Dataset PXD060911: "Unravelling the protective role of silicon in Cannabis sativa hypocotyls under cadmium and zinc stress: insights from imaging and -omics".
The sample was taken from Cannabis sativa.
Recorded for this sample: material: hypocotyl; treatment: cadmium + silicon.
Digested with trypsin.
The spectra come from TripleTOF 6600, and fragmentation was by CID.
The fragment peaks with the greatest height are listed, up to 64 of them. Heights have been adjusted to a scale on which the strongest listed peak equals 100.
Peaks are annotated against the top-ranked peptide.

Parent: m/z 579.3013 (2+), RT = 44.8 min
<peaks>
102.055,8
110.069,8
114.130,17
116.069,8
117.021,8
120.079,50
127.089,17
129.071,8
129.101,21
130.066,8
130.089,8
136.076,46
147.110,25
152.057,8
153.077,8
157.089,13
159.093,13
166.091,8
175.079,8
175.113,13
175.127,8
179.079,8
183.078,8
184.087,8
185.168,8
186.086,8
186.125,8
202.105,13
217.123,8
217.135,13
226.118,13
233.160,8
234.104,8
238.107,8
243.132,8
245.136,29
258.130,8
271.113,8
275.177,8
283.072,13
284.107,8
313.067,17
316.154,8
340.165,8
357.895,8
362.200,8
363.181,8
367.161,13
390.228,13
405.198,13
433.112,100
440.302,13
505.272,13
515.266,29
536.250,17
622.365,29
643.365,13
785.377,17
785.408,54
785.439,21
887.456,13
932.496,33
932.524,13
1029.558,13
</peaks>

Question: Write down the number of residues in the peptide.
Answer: The peptide is 11 residues long.

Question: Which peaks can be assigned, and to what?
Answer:
275.177	y3
362.200	y4
622.365	y6
785.408	y7
932.496	y8
1029.558	y9
515.266	y9²⁺
226.118	b3
536.250	b5
129.101	y1-H2O
130.089	y1-NH3
120.079	F immonium
136.076	Y immonium

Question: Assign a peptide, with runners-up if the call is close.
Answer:
  AGPFYFISGAK (0.90)

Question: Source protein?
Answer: Phytocyanin domain-containing protein (F8388_012712, A0A7J6HAC6), residues 154 to 164; it is shared, with other genes numbering 5.